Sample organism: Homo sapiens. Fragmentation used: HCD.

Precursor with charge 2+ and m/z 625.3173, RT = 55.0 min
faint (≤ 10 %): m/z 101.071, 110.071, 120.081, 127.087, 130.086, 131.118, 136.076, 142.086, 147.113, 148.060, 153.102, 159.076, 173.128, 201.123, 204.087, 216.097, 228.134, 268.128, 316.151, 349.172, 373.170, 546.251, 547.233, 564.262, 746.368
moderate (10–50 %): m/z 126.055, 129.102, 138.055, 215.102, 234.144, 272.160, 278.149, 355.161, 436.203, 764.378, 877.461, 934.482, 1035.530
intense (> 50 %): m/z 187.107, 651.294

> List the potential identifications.
N(+0.98)VTGLLSQSDSK (confident)

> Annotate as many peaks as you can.
* 101.071 = Q immonium
* 129.102 = y1-H2O
* 130.086 = y1-NH3
* 147.113 = y1
* 159.076 = internal TG
* 173.128 = internal VT-CO
* 187.107 = a2
* 201.123 = internal VT
* 215.102 = b2
* 216.097 = internal SQ
* 234.144 = y2
* 272.160 = internal TGL
* 316.151 = b3
* 349.172 = y3
* 355.161 = b4-H2O
* 373.170 = b4
* 436.203 = y4
* 546.251 = y5-H2O
* 547.233 = y5-NH3
* 564.262 = y5
* 651.294 = y6
* 746.368 = y7-H2O
* 764.378 = y7
* 877.461 = y8
* 934.482 = y9
* 1035.530 = y10